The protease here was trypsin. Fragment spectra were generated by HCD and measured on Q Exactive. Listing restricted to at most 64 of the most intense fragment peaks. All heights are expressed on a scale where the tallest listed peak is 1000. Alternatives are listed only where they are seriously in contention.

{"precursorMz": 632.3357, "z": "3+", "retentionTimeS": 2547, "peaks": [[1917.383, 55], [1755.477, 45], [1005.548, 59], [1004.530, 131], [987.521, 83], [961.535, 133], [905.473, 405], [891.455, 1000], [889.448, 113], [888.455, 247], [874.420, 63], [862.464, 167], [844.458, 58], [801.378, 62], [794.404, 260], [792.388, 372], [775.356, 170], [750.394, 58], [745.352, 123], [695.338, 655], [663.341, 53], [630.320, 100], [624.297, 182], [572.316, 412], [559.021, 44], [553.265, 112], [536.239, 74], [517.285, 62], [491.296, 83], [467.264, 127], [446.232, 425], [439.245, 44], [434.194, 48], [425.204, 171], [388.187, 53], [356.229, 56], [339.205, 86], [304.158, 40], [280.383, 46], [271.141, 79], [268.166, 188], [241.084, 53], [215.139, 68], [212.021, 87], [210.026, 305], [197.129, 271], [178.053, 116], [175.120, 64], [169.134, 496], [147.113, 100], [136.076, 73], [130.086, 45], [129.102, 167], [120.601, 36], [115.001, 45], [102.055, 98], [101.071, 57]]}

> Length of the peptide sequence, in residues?
Residue count: 16.

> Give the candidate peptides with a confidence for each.
#1 KFTR(cit)EEIVPVAAQYDK [fairly confident]

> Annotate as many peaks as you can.
891.455 y(8)
695.338 y(6)
169.134 internal VP-CO
446.232 y(8)++
905.473 b(7)
792.388 b(6)
197.129 internal VP
794.404 y(7)
888.455 b(7)-NH3
268.166 internal PVA
624.297 y(5)
425.204 y(3)
775.356 b(6)-NH3
129.102 y(1)-H2O
1004.530 b(8)
467.264 internal PVAAQ
553.265 y(4)
147.113 y(1)
630.320 internal PVAAQY
102.055 imm E
339.205 internal PVAA
987.521 b(8)-NH3
271.141 internal AAQ
536.239 y(4)-NH3
136.076 imm Y
101.071 imm Q
388.187 b(6)-NH3++
663.341 b(5)
130.086 y(1)-NH3